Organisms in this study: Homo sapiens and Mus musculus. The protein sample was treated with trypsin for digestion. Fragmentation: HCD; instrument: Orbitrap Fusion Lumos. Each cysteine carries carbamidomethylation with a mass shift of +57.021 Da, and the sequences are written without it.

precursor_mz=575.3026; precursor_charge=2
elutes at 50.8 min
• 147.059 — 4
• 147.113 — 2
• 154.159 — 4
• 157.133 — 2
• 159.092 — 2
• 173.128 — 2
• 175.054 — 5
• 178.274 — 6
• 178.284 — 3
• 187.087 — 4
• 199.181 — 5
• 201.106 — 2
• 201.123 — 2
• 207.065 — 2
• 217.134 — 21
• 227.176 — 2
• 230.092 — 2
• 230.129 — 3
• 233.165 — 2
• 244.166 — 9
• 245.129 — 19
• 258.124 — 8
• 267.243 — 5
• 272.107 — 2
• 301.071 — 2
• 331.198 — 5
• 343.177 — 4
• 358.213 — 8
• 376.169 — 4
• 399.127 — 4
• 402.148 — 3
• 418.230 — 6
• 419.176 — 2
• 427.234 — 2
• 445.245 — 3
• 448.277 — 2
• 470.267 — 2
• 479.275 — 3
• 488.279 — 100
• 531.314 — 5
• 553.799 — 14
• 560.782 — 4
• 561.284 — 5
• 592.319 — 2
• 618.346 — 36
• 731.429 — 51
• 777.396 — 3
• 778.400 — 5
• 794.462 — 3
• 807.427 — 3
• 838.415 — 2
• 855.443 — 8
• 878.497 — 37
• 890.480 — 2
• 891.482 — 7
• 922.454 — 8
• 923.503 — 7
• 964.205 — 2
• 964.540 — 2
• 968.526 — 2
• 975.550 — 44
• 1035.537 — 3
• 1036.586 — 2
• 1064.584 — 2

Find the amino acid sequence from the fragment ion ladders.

A precursor at m/z 575.3026 with charge 2+ means a neutral mass of 1148.591 Da.

y ladder (C-terminus first), start = water + proton (19.018):
y1 147.113: +128.095 = K
y2 244.166: +97.053 = P
y3 331.198: +87.032 = S
y4 418.230: +87.032 = S
y5 531.314: +113.084 = L/I
y6 618.346: +87.032 = S
y7 731.429: +113.083 = L/I
y8 878.497: +147.068 = F
y9 975.550: +97.053 = P
Step from the final y ion to the whole peptide (MH+): 174.05 = a gap consistent with S + S

b series from the N-terminal end, starting value H+ (1.007):
b? 175.054: +174.047 = a gap consistent with S + S
b? 272.107: +97.053 = P
b? 419.176: +147.069 = F

Reading, N- to C-terminus: [174.047 Da]PFLSLSSPK (unresolved stretches are given as masses). L is written for L/I.

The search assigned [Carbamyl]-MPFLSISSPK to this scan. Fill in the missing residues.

The gap of 174.047 is [Carbamyl]-M, calculated 174.046.
Calculated mass 1148.590 Da; observed 1148.591 Da.

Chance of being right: 0.85
Fragment assignments: 147.059 a1, 147.113 y1, 173.128 internal-LS-28, 175.054 b1, 201.123 internal-LS, 217.134 internal-PF-28, 244.166 y2, 245.129 internal-PF, 272.107 b2, 331.198 y3, 358.213 internal-PFL, 418.230 y4, 419.176 b3, 445.245 internal-PFLS, 479.275 y9-18^2, 488.279 y9^2, 531.314 y5, 618.346 y6, 731.429 y7, 878.497 y8, 975.550 y9